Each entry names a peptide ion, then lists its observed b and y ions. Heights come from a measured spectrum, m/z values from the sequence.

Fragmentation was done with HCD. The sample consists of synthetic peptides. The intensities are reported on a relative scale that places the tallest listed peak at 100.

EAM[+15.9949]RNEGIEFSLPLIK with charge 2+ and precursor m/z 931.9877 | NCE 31
147.1128 21 y1+
260.1969 29 y2+
470.3337 100 y4+
523.7322 12 b9++
583.4178 4 y5+
597.2664 10 b10++
618.2664 3 b5+
640.7824 18 b11++
670.4498 9 y6+
697.3245 8 b12++
745.8508 9 b13++
747.3090 9 b6+
758.4301 3 y13++
817.5182 8 y7+
867.4664 9 y15++
917.4146 13 b8+
946.5608 7 y8+
1046.4572 14 b9+
1116.6664 9 y10+
1193.5255 7 b10+
1280.5576 13 b11+
1393.6416 63 b12+
1603.7784 11 b14+
1716.8625 7 b15+

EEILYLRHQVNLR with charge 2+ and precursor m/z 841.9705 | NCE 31
175.1190 72 y1+
259.0925 42 b2+
288.2030 9 y2+
372.1765 51 b3+
461.7701 7 y7++
485.2606 15 b4+
501.3144 8 y4+
591.8170 18 b9++
629.3729 18 y5+
641.3511 7 b10++
656.3859 10 y10++
698.3726 21 b11++
712.9279 100 y11++
766.4318 56 y6+
777.4492 51 y12++
917.5091 29 b7+
1054.5680 11 b8+
1281.6949 10 b10+
1508.8220 22 b12+

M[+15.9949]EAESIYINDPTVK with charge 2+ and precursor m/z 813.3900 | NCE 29
147.1128 5 y1+
246.1812 5 y2+
277.0853 65 b2+
347.2289 2 y3+
348.1224 63 b3+
444.2816 85 y4+
477.1650 29 b4+
559.3086 13 y5+
564.1970 11 b5+
673.3515 31 y6+
677.2811 5 b6+
786.4356 34 y7+
840.3444 4 b7+
949.4989 100 y8+
1062.5830 30 y9+
1149.6150 59 y10+
1278.6576 36 y11+
1349.6947 29 y12+
1478.7373 3 y13+

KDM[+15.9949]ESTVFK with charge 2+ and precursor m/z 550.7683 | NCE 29
147.1128 88 y1+
244.1292 11 b2+
294.1812 100 y2+
393.2496 8 y3+
581.3293 16 y5+
607.2392 4 b5+
708.2869 24 b6+
710.3719 5 y6+
807.3553 69 b7+
857.4073 22 y7+
954.4237 28 b8+
972.4343 59 y8+

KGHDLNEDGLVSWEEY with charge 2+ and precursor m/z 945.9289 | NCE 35
182.0812 100 y1+
186.1237 9 b2+
323.1826 18 b3+
438.2096 27 b4+
440.1664 6 y3+
483.7174 32 b9++
540.2595 49 b10++
551.2936 22 b5+
589.7936 17 b11++
633.3097 16 b12++
665.3365 11 b6+
790.8706 5 b14++
794.3792 17 b7+
909.4061 29 b8+
966.4276 44 b9+
1079.5116 86 b10+
1178.5801 60 b11+
1265.6121 28 b12+
1451.6914 5 b13+

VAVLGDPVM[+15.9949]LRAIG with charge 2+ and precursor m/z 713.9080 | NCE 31
171.1128 73 b2+
189.1234 2 y2+
270.1812 100 b3+
383.2653 10 b4+
416.2616 6 y4+
436.7548 21 y8++
440.2867 3 b5+
494.2682 4 y9++
529.3456 7 y5+
555.3137 7 b6+
579.3210 8 y11++
619.8499 2 b12++
628.8552 4 y12++
676.3810 9 y6+
775.4495 4 y7+
872.5023 100 y8+
898.4703 2 b9+
987.5292 18 y9+
1044.5507 71 y10+
1157.6348 32 y11+
1256.7031 6 y12+
1327.7402 2 y13+

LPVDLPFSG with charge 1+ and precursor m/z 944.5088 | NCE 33
211.1441 14 b2+
310.1397 4 y3+
310.2125 4 b3+
407.1925 35 y4+
425.2395 100 b4+
520.2766 5 y5+
538.3235 27 b5+
831.4247 4 y8+
869.4767 3 b8+

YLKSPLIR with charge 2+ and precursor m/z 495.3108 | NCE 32
175.1190 10 y1+
249.6736 3 y4++
277.1547 11 b2+
288.2030 1 y2+
357.2371 28 y6++
401.2871 1 y3+
405.2496 2 b3+
413.7791 10 y7++
492.2816 9 b4+
498.3398 51 y4+
585.3719 91 y5+
713.4669 100 y6+
826.5509 10 y7+

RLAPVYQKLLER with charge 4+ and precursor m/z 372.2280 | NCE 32
175.1190 14 y1+
270.1924 18 b2+
304.1616 7 y2+
329.7159 1 y5++
341.2296 100 b3+
417.2456 19 y3+
438.2823 2 b4+
475.2769 7 y7++
524.8111 2 y8++
530.3297 29 y4+
537.3508 6 b5+
658.4246 33 y5+
786.4832 10 y6+
949.5466 5 y7+

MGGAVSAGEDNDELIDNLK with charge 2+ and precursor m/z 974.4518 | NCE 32
147.1128 11 y1+
189.0692 13 b2+
246.0907 70 b3+
260.1969 10 y2+
317.1278 100 b4+
374.2398 27 y3+
416.1962 16 b5+
489.2667 58 y4+
503.2282 5 b6+
574.2654 4 b7+
602.3508 35 y5+
631.2868 2 b8+
715.4349 21 y6+
760.3294 1 b9+
766.8574 1 y14++
844.4775 17 y7+
959.5044 8 y8+
1073.5474 14 y9+
1188.5742 15 y10+
1233.4689 1 b13+
1317.6168 8 y11+
1346.5529 1 b14+
1374.6383 44 y12+
1445.6754 22 y13+
1532.7075 47 y14+
1631.7759 6 y15+

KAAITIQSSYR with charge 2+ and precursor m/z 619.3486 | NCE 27
175.1190 6 y1+
200.1394 14 b2+
271.1765 11 b3+
338.1823 2 y2+
384.2605 27 b4+
425.2143 3 y3+
485.3082 9 b5+
512.2463 13 y4+
598.3923 10 b6+
640.3049 29 y5+
726.4509 4 b7+
753.3890 30 y6+
854.4366 100 y7+
967.5208 32 y8+
1038.5579 63 y9+
1063.5782 2 b10+
1109.5950 58 y10+